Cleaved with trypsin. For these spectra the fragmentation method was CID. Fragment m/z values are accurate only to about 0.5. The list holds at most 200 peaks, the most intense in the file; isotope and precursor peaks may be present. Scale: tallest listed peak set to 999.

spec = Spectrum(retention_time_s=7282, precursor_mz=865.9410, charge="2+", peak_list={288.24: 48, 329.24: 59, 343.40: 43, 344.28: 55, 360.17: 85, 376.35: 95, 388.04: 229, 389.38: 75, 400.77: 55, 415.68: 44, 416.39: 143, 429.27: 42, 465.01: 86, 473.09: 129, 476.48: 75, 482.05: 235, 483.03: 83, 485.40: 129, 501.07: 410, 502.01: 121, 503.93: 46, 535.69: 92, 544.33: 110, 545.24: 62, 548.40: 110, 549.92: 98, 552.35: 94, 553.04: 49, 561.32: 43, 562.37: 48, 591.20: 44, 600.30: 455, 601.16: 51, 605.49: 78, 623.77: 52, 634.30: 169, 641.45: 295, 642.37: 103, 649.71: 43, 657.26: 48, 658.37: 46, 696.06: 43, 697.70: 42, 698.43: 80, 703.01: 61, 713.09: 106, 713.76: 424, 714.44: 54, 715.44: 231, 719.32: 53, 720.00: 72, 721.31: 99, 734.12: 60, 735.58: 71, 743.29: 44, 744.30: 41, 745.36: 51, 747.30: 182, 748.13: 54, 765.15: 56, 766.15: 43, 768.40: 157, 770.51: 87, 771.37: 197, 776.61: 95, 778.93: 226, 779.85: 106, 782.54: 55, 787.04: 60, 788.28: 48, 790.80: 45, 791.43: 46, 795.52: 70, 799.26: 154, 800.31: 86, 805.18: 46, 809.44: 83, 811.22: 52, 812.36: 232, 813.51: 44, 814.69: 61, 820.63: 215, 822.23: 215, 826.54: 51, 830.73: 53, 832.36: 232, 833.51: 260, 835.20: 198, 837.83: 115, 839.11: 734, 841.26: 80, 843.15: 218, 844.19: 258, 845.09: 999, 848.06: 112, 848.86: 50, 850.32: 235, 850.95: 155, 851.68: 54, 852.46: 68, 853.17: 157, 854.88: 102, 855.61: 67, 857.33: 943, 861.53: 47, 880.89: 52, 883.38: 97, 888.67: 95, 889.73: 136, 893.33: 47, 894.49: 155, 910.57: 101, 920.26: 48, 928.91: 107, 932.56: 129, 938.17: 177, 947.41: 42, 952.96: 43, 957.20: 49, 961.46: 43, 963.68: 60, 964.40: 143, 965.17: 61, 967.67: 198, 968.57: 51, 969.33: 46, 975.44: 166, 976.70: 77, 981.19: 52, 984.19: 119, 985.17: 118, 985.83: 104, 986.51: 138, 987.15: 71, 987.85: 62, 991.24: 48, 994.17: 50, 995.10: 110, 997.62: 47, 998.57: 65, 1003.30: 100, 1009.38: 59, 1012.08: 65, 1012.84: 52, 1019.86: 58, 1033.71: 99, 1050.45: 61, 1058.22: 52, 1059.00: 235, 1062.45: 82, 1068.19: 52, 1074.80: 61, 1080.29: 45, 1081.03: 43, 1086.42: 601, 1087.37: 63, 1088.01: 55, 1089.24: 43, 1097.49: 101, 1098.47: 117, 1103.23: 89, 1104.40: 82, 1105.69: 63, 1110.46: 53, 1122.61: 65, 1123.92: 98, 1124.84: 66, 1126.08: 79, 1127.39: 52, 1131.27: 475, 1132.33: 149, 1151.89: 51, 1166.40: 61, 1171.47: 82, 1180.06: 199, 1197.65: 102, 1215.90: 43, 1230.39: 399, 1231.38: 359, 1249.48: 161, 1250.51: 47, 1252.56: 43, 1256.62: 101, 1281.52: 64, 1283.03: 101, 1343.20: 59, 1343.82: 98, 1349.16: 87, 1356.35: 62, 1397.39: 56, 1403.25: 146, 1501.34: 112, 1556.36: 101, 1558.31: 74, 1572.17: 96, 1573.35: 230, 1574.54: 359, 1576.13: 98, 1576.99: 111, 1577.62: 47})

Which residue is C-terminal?
Residue: arginine (R).

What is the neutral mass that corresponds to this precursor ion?
By the relation M = (m/z − 1.00728) × 2, M is 1729.867 Da.

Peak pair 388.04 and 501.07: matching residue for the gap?
The two peaks differ by 113.03; this matches leucine or isoleucine (L/I), residue mass 113.08.

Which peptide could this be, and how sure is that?
[+229.1629]-GTIVFNATSEFC[+57.0215]R
Reliability: 0.99

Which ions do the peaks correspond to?
360.17 is a2 | 388.04 is b2 | 465.01 is y3-NH3 | 473.09 is a3 | 482.05 is y3 | 483.03 is y3 iso1 | 501.07 is b3 | 502.01 is b3 iso1 | 600.30 is b4 | 601.16 is b4 iso1 | 713.76 is y12-H2O++ | 719.32 is a5 | 747.30 is b5 | 748.13 is b5 iso1 | 799.26 is y6 | 800.31 is y6 iso1 | 932.56 is b7 | 984.19 is y8 | 1131.27 is y9 | 1132.33 is y9 iso1 | 1230.39 is y10 | 1231.38 is y10 iso1 | 1249.48 is b10 | 1250.51 is b10 iso1

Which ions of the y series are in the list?
y3, y6, y8, y9 and y10.

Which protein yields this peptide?
U4/U6.U5 tri-snRNP-associated protein 1 (Sart1, Q9Z315, Mus musculus), residues 555 to 567.